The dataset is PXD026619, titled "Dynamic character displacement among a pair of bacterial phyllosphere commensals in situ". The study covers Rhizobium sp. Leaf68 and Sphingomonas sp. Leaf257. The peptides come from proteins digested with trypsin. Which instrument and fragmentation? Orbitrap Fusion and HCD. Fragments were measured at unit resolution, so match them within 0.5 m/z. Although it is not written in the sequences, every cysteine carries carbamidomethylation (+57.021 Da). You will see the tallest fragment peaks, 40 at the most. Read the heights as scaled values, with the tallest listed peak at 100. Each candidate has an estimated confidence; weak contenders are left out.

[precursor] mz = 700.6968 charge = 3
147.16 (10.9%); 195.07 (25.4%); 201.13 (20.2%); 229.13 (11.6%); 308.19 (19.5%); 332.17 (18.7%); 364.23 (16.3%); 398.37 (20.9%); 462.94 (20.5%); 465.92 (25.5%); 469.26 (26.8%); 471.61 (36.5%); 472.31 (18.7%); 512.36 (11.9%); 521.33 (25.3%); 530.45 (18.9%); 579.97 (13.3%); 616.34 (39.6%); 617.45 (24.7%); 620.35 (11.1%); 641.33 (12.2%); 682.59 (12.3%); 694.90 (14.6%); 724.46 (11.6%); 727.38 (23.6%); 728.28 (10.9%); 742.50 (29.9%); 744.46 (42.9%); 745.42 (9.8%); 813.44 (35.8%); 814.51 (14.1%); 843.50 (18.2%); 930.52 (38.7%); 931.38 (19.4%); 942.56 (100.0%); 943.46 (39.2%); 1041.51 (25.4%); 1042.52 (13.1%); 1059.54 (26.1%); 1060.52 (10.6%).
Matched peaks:
y1: 147.16
y2-NH3: 201.13
y3: 332.17
y8²⁺: 465.92
y4: 469.26
b8²⁺: 471.61
b9-H2O²⁺: 512.36
b9²⁺ or y9-H2O²⁺: 521.33
y9²⁺: 530.45
y10²⁺: 579.97
y5: 616.34
b11-H2O²⁺: 620.35
b5: 641.33
parent-H2O³⁺: 694.90
b6-H2O: 724.46
y6-NH3: 727.38
y6-NH3 13C: 728.28
b6: 742.50
y6: 744.46
y6 13C: 745.42
b7: 813.44
b7 13C: 814.51
y7: 843.50
y8: 930.52
y8 13C: 931.38
b8: 942.56
b8 13C: 943.46
b9 or y9-H2O: 1041.51
y9: 1059.54
y9 13C: 1060.52
ID: LREELTAEVESVQFHNAK, probability 0.99
PTMs: none
Chemical formula: C91H146N26O31
Mass error: +1.8 ppm
Bonds covered: 12 of 17
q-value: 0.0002
Neutral mass: 2099.069 Da
Order not fixed by the main ion series: L1-L5, N16-A17